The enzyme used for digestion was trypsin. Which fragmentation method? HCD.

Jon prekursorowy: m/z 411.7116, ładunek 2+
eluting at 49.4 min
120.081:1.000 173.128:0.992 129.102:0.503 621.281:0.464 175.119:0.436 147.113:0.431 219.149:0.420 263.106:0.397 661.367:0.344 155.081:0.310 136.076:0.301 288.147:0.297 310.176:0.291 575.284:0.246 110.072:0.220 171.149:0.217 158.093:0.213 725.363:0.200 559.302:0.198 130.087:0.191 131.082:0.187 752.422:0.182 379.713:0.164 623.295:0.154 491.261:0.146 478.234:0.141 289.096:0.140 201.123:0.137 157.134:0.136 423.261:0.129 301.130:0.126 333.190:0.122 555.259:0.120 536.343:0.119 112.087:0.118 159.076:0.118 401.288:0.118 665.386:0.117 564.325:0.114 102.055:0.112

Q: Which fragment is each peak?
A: 147.11 -> y1 +K, 555.26 -> y4 +FNM(ox), 725.36 -> y6 +GI, 155.08 -> b2 +PG, 129.10 -> y1-H2O, 130.09 -> y1-NH3, 491.26 -> y4-CH4SO, 661.37 -> y6-CH4SO, 379.71 -> precursor-CH4SO(2+), 120.08 -> imm F

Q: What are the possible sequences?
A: {"PGIFNM(ox)K": "99%"}